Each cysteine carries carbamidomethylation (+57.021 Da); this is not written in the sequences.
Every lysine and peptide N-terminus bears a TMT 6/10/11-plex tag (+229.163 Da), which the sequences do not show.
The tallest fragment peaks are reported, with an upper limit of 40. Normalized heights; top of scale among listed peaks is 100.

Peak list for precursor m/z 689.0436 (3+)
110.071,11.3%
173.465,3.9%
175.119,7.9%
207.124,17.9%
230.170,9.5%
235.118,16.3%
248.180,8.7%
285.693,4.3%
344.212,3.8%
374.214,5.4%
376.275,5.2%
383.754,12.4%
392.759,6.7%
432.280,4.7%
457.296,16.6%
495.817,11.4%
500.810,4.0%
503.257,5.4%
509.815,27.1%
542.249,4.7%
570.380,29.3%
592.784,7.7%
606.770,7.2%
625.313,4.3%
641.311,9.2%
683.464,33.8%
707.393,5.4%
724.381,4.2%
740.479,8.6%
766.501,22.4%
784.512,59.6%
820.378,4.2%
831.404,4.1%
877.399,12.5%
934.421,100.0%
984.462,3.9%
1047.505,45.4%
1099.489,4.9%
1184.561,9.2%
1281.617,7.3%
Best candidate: NIILTPHIGGSTEEAQR
Chance of being right: 0.99
Calculated mass: 2064.1167 Da | Error: -3.7 ppm | Bond coverage: 13 of 16 | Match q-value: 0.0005 | Taxon: Chaetomium thermophilum | Observed mass: 2064.109 Da
Peaks accounted for:
934.421 → y(9)
784.512 → b(5)
1047.505 → y(10)
683.464 → b(4)
570.380 → b(3)
509.815 → b(7)(2+)
766.501 → b(5)-H2O
207.124 → internal PH-CO
457.296 → b(2)
235.118 → internal PH
877.399 → y(8)
110.071 → imm(H)
230.170 → cleaved tag
641.311 → y(12)(2+)
1184.561 → y(11)
175.119 → y(1)
592.784 → y(11)(2+)
1281.617 → y(12)
374.214 → y(3)
503.257 → y(4)
820.378 → y(7)
500.810 → b(7)-H2O(2+)
344.212 → b(1)

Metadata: The biological source of the sample is Thermochaetoides thermophila. Sample conditions: strain: CGMCC 3.17990; material: mycelium; medium: CCM medium; time: 3 days growth; temperature: 30, 50 and 55 °C mixed in one TMT set; fraction: 5. Peptides were generated by digestion with trypsin. The peptide ions were fragmented by HCD; the mass spectrometer was Q Exactive Plus.